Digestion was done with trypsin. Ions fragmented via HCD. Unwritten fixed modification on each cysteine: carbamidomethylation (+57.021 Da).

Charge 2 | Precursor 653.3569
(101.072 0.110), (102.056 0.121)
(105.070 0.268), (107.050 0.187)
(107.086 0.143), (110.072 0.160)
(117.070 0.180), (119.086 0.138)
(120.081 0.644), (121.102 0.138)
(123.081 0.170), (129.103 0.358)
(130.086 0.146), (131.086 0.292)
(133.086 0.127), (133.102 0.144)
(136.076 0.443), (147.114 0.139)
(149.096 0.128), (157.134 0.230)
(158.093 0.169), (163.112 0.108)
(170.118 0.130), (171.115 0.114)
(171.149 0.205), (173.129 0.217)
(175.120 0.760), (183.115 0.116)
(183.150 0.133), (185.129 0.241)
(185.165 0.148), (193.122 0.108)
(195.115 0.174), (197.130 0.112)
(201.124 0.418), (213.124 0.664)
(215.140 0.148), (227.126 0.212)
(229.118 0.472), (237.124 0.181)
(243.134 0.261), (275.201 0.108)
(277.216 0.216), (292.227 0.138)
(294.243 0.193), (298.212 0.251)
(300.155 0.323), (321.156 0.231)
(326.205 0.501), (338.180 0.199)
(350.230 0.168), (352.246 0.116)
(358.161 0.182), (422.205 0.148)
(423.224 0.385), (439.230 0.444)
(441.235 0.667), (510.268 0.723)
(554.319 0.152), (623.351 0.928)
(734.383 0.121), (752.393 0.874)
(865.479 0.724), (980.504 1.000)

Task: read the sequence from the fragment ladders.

The precursor at m/z 653.3569, charge 2+, has a neutral mass of 1304.699 Da.

y ions read from the C-terminal end; the starting point is water plus a proton (19.018):
y1 175.120: +156.102 = R
y2 338.180: +163.060 = Y
y3 439.230: +101.050 = T
y4 510.268: +71.038 = A
y5 623.351: +113.083 = L/I
y6 752.393: +129.042 = E
y7 865.479: +113.086 = L/I
y8 980.504: +115.025 = D
Step from the final y ion to the whole peptide (MH+): 325.20 = a gap of unknown composition

The b ions, taken from the N-terminus, build up from a proton (1.007):
b? 213.124: +212.117 = a gap of unknown composition
b? 326.205: +113.081 = L/I
b? 441.235: +115.030 = D
b? 554.319: +113.084 = L/I

Putting the steps together: [212.117]LDLELATYR. This is not a full sequence. L stands for leucine or isoleucine, which have the same mass.

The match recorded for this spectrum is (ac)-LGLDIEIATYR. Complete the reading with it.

The gap of 212.117 is (ac)-LG, calculated 212.116.
Peptide mass: 1304.698 Da (calculated).

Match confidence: 99%
Ion assignments:
- 980.504: y8
- 623.351: y5
- 752.393: y6
- 175.120: y1
- 865.479: y7
- 510.268: y4
- 441.235: b4
- 213.124: b2
- 326.205: b3
- 229.118: internal-LD
- 439.230: y3
- 136.076: imm Y
- 201.124: internal-LD-CO
- 423.224: b4-H2O
- 243.134: internal-IE
- 298.212: a3
- 185.129: a2
- 321.156: y2-NH3
- 338.180: y2
- 358.161: internal-DIE
- 195.115: b2-H2O
- 158.093: y1-NH3
- 554.319: b5
- 215.140: internal-IE-CO
- 422.205: y3-NH3
- 734.383: y6-H2O
- 102.056: imm E
- 171.115: internal-GL